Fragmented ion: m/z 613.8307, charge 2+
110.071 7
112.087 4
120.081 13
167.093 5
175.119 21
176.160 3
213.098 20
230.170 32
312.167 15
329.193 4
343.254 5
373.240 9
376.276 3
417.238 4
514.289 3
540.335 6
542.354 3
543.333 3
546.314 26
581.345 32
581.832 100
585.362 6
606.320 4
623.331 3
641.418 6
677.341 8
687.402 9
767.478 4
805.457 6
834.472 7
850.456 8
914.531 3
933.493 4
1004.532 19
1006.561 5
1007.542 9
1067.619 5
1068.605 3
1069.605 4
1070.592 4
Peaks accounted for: 175.119 = y1 +R, 329.193 = y3 +PG, 623.331 = y5 +FF, 312.167 = y5++, 850.456 = y7 +NL, 540.335 = b3-CH4SO, 687.402 = b4-CH4SO, 834.472 = b5-CH4SO, 581.832 = prec-CH4SO++, 112.087 = Imm-R-NH3, 120.081 = Imm-F, 230.170 = intact tag
Peptide: [+229.1629]-M[+15.9949]NLFFPGR
Est. probability: 0.99
Formula: C54[13C]4H88N13[15N]O13S | Calculated monoisotopic mass: 1225.6481 Da | Explained intensity: 51% | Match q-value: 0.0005 | Source protein: Uncharacterized protein (sek0026, Q8GAA4) | Protein positions: 81-88 | Taxon: Synechococcus elongatus | Neutral mass: 1225.647 Da | Stretches of unproven order: N2-L3, P6-G7

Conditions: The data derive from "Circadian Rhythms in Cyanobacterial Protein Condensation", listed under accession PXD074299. The sample derives from Synechococcus elongatus PCC 7942 = FACHB-805. Sample details: strain: PCC 7942; time: dusk; extract: insoluble pellet fraction. Digest: trypsin. Instrument and fragmentation method: Orbitrap Fusion Lumos, HCD.